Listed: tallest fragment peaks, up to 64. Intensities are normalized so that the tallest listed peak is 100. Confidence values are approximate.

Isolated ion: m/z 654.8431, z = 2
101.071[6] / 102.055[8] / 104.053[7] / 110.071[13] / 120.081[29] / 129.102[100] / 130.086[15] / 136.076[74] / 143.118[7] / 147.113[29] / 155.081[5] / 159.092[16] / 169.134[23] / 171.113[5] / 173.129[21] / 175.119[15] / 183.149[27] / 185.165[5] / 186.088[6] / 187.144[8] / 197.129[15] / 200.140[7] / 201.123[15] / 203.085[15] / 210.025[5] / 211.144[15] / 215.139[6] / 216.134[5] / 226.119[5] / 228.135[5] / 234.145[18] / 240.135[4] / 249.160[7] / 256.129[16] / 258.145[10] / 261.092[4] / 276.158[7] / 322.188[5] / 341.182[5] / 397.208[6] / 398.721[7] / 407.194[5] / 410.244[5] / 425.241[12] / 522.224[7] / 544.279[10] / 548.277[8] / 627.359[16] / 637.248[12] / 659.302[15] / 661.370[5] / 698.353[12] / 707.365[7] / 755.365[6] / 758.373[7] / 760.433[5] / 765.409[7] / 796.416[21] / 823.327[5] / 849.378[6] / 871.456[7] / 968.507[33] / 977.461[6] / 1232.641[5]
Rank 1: [Gln->pyro-Glu]-QTKPLVDFYSK
Est. probability: 99%
Also possible: nothing close
Mods: cyclisation to pyroglutamate on the N-terminus
Elemental formula: C62H93N13O18
Monoisotopic mass: 1307.6762 Da
Share of listed intensity explained: 46%
Bond coverage: 8 of 10
From protein: Adenylate kinase (DPMN_022673, A0A9D4SAZ2)
Stretches of unproven order: Q1-K3
Assignments:
mz,ion
129.102,y1-H2O
136.076,imm(Y)
968.507,y8
147.113,y1
120.081,imm(F)
234.145,y2
130.086,y1-NH3
659.302,y5
425.241,int PLVD
544.279,y4
871.456,y7
765.409,b7
758.373,y6
101.071,imm(Q)
397.208,y3
216.134,y2-H2O
341.182,b3

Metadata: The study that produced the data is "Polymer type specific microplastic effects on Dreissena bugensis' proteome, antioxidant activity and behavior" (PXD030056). In terms of species, the sample is from Dreissena rostriformis bugensis. Sample conditions: material: digestive gland. Proteins were digested with trypsin. Spectra were acquired on Q Exactive HF-X.